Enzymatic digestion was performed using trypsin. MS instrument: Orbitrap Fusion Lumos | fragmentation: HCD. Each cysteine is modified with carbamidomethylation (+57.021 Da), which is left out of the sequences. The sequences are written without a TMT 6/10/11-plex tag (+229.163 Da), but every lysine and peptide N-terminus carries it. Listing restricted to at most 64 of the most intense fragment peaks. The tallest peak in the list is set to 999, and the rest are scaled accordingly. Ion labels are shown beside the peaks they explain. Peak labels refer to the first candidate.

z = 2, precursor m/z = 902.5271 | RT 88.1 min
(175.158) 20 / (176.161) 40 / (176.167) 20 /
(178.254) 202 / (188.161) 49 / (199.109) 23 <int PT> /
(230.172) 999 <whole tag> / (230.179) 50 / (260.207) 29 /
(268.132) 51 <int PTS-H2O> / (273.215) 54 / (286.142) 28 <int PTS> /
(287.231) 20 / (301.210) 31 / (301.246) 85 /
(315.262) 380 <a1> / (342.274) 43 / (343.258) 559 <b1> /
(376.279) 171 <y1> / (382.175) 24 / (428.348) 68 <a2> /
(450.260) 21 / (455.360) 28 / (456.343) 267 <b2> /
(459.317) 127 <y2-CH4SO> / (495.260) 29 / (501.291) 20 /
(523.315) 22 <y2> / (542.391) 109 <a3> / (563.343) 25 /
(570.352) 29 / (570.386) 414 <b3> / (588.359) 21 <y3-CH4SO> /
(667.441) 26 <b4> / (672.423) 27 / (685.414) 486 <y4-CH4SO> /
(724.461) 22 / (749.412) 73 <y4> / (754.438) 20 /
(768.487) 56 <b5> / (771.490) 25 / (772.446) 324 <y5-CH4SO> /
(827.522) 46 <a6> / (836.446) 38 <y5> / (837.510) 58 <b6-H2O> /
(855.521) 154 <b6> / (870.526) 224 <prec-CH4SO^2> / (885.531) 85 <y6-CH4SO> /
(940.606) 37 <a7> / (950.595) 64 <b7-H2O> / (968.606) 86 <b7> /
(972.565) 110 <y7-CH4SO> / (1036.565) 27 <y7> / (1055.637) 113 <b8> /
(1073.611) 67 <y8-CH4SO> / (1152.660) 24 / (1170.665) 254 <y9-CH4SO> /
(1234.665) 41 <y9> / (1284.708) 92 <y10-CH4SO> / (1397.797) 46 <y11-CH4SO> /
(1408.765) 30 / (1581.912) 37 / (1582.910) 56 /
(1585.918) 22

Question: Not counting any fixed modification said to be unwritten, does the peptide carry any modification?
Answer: Modified: yes (oxidation on M11).

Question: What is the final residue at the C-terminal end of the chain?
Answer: Lysine (K)

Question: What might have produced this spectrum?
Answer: IINPTSISPEM(+15.99)K
How sure: 0.99
Runners-up: -

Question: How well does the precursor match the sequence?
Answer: m/z calculated: 902.5182. Resulting error: +9.9 ppm.

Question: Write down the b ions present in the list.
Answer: b1, b2, b3, b4, b5, b6, b7 and b8.

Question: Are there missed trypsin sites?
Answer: None were missed.